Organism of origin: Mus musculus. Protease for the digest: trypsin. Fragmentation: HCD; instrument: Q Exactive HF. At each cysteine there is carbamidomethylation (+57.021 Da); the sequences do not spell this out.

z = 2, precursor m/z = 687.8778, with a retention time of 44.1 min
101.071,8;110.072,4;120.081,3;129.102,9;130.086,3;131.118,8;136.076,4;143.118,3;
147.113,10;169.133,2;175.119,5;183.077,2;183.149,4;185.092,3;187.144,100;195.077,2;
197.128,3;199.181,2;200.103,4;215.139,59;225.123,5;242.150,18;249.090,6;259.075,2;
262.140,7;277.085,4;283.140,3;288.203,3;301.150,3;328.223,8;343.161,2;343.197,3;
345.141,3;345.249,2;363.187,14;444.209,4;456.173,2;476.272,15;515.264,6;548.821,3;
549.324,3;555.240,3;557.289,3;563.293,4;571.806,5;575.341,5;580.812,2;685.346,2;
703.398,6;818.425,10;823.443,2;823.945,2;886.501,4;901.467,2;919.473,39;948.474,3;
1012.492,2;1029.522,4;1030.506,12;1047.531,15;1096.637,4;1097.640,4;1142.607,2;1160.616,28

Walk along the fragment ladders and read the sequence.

The precursor appears at m/z 687.8778 with charge 2+; its neutral mass is 1373.741 Da.

y-ion series, C-terminus onward, starting at 19.018 (water plus a proton):
y1 147.113: +128.095 = K
y2 262.140: +115.027 = D
y3 363.187: +101.047 = T
y4 476.272: +113.085 = L/I
y5 575.341: +99.069 = V
y6 703.398: +128.057 = Q
y7 818.425: +115.027 = D
y8 919.473: +101.048 = T
y9 1047.531: +128.058 = Q
y10 1160.616: +113.085 = L/I
The whole peptide (MH+) lies 214.13 above the last y ion, matching a mass that would fit L/I + T

b ions, from the N-terminus, starting at a proton (1.007):
b2 215.139: +214.132 = a mass that would fit L/I + T
b3 328.223: +113.084 = L/I

Result: [214.132]LQTDQVLTDK, incomplete where a mass is shown. L stands for leucine or isoleucine, which have the same mass.

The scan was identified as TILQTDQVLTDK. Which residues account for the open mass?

214.132 = TI (calculated 214.132)
The whole peptide comes to 1373.740 Da, against 1373.741 measured.

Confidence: 99%
Marked peaks: 101.07 immonium Q | 129.10 y_1-H2O | 130.09 y_1-NH3 | 147.11 y_1 | 187.14 a_2 | 197.13 b_2-H2O | 215.14 b_2 | 242.15 LQ internal | 262.14 y_2 | 328.22 b_3 | 343.16 DQV internal | 343.20 y_6-H2O^2+ | 345.14 QTD internal | 363.19 y_3 | 444.21 TDQV internal | 476.27 y_4 | 515.26 y_9-H2O^2+ | 571.81 y_10-H2O^2+ | 575.34 y_5 | 580.81 y_10^2+ | 703.40 y_6 | 818.43 y_7 | 901.47 y_8-H2O | 919.47 y_8 | 1029.52 y_9-H2O | 1030.51 y_9-NH3 | 1047.53 y_9 | 1142.61 y_10-H2O | 1160.62 y_10